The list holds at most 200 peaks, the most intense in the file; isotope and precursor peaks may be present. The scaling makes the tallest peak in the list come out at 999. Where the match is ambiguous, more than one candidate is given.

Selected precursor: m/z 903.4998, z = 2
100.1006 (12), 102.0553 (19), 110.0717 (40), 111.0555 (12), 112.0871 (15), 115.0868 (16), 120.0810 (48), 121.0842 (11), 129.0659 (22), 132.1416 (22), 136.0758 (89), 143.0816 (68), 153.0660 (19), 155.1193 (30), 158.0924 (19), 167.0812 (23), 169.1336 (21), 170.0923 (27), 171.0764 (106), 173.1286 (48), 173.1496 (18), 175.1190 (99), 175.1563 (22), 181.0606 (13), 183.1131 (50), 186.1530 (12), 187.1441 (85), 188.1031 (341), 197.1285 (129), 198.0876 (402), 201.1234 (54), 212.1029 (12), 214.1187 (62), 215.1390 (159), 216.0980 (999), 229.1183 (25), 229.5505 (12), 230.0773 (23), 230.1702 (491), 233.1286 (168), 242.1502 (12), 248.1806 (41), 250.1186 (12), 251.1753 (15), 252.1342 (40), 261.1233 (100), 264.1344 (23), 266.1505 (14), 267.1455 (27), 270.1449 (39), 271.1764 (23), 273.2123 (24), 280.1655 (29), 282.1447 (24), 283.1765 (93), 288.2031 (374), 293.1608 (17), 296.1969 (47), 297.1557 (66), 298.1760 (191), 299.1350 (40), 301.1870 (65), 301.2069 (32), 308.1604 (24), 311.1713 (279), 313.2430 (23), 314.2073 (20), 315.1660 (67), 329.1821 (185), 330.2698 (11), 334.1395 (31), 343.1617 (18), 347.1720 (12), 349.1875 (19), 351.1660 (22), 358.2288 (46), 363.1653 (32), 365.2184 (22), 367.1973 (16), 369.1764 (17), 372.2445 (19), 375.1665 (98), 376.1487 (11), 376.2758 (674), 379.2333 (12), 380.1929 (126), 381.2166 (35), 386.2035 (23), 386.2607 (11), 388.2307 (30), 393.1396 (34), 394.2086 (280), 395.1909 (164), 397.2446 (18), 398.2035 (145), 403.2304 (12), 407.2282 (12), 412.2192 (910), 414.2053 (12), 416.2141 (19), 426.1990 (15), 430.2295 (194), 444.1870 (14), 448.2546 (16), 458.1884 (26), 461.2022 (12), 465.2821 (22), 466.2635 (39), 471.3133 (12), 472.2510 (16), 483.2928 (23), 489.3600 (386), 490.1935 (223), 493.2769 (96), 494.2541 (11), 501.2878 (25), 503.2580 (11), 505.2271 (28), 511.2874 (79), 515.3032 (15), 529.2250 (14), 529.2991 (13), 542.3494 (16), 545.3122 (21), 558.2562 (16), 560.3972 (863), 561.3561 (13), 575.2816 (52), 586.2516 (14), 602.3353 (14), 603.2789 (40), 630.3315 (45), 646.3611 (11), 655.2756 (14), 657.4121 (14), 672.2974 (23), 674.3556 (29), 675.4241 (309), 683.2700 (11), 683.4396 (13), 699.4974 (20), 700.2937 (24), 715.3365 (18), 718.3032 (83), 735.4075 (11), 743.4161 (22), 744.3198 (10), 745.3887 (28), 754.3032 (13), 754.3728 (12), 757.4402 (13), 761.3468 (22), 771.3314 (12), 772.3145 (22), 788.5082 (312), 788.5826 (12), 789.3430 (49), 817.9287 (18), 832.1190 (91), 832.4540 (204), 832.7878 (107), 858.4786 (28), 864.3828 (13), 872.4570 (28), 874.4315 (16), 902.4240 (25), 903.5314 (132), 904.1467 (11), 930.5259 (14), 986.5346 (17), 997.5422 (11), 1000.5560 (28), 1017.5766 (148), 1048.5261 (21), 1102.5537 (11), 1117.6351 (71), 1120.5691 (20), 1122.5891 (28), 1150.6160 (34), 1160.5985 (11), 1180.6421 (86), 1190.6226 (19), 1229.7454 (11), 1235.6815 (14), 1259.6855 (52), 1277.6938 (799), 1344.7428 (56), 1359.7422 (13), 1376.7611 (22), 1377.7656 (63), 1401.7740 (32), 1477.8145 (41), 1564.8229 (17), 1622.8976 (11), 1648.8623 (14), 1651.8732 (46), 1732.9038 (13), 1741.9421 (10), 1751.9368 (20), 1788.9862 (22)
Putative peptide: NTITVPYNDLDALK[+229.1629]
Confidence: 0.99
Modified residues: a TMT 6/10/11-plex tag on K14
Formula: C78[13C]4H133N18[15N]O26
Share of listed intensity explained: 65%
Cleavages seen: 11 of 13
Order not shown by the fragments: N1-T2, N8-D9
Fragment ions: 376.2758 (y1 +K[+229.1629]) | 489.3600 (y2 +L) | 560.3972 (y3 +A) | 675.4241 (y4 +D) | 788.5082 (y5 +L) | 1017.5766 (y7 +ND) | 1180.6421 (y8 +Y) | 1277.6938 (y9 +P) | 1376.7611 (y10 +V) | 1477.8145 (y11 +T) | 216.0980 (b2 +NT) | 329.1821 (b3 +I) | 430.2295 (b4 +T) | 529.2991 (b5 +V) | 657.4121 (y4-H2O) | 1000.5560 (y7-NH3) | 1259.6855 (y9-H2O) | 1359.7422 (y10-NH3) | 198.0876 (b2-H2O) | 311.1713 (b3-H2O) | 412.2192 (b4-H2O) | 511.2874 (b5-H2O) | 188.1031 (a2) | 301.1870 (a3) | 169.1336 (int(VP-CO)) | 173.1286 (int(TV-CO)) | 183.1131 (int(TV-H2O)) | 187.1441 (int(TI-CO)) | 197.1285 (int(VP)) | 201.1234 (int(TV)) | 215.1390 (int(TI)) | 229.1183 (int(DL)) | 230.0773 (int(ND)) | 233.1286 (int(PY-CO)) | 261.1233 (int(PY)) | 280.1655 (int(TVP-H2O)) | 296.1969 (int(ITV-H2O)) | 298.1760 (int(TVP)) | 314.2073 (int(ITV)) | 343.1617 (int(NDL)) | 375.1665 (int(PYN)) | 393.1396 (int(YND)) | 458.1884 (int(NDLD)) | 490.1935 (int(PYND)) | 603.2789 (int(PYNDL)) | 718.3032 (int(PYNDLD)) | 136.0758 (Imm-Y) | 230.1702 (tag ion)

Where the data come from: organism=Staphylococcus aureus. The sample: tmt mix: ticagrelor doses and temperatures (2D thermal proteome profiling). The protein sample was treated with trypsin for digestion. The spectra were recorded on Q Exactive.